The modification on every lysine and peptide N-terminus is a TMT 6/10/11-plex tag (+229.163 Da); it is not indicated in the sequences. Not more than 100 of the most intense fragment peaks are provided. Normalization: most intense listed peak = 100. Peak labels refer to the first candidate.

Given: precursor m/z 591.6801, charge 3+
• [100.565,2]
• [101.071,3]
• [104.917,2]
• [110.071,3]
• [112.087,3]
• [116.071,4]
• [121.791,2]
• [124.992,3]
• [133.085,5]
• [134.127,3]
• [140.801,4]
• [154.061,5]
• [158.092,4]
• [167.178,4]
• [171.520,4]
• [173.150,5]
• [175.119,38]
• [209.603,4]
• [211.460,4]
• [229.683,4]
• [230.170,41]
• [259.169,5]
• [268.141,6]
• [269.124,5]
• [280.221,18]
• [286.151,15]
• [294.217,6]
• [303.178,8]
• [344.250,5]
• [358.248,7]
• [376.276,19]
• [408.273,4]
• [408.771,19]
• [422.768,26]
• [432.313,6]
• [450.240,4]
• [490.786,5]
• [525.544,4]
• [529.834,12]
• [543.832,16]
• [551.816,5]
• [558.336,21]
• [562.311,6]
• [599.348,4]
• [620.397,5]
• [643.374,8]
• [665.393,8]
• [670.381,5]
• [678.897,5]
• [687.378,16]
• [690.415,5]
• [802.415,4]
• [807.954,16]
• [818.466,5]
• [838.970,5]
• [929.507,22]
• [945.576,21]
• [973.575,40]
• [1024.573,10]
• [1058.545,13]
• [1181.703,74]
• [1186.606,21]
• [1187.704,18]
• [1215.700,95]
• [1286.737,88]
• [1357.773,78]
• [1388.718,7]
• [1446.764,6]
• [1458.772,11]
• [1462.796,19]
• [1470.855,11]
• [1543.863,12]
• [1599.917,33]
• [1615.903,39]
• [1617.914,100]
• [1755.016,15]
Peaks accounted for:
175.12  y1+
303.18  y2+
558.34  y5+
687.38  y6+
929.51  y8+
1058.55  y9+
1186.61  y10+
294.22  b1++
358.25  b2++
422.77  b3++
973.58  b4+
543.83  b5++
1215.70  b6+
1286.74  b7+
1357.77  b8+
1470.86  b9+
158.09  y1-NH3+
286.15  y2-NH3+
599.35  b6-H2O++
670.38  b8-H2O++
945.58  a4+
1187.70  a6+
101.07  immonium Q
112.09  immonium R-NH3
230.17  intact tag
Hits: {"KQEELEAALQR": "near certain"}
Modifications: only the fixed ones
Calculated monoisotopic mass: 1772.0198 Da
Share of listed intensity explained: 52%
Cleavages seen: 10 of 10
Organism: Canis lupus
Termini: one end was not made by the enzyme

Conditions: Biological source: Canis lupus familiaris. Conditions of this sample: strain: MDCK-II. Protease for the digest: trypsin. Acquisition was done on Orbitrap Fusion Lumos.